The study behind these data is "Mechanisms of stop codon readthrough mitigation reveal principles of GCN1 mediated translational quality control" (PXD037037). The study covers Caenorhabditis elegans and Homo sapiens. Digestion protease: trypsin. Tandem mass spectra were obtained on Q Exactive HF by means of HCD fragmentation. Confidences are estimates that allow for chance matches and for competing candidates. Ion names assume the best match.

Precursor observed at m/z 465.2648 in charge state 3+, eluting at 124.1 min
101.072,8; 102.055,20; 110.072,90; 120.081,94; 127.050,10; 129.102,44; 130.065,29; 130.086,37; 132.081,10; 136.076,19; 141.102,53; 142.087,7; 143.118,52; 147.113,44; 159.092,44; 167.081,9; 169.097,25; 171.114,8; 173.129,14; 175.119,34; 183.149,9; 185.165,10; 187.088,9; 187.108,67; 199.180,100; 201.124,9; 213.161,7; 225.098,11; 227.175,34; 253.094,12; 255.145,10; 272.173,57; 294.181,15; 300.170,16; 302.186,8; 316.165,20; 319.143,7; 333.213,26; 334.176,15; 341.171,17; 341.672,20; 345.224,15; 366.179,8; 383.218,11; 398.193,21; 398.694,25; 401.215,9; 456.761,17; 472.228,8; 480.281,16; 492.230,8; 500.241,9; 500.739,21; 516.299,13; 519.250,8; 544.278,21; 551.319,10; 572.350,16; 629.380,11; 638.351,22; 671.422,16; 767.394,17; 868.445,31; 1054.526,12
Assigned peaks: 199.180 [a2] | 120.081 [F immonium] | 129.102 [y1-H2O] | 147.113 [y1] | 159.092 [W immonium] | 130.086 [y1-NH3] | 227.175 [b2] | 868.445 [y7] | 333.213 [y2] | 638.351 [y5] | 102.055 [E immonium] | 767.394 [y6] | 480.281 [y3] | 1054.526 [y8] | 551.319 [y4] | 401.215 [internal IWT] | 519.250 [y8-NH3²⁺]
Candidate peptides:
1. LIIWTESAFK[+58.0055]K | 0.75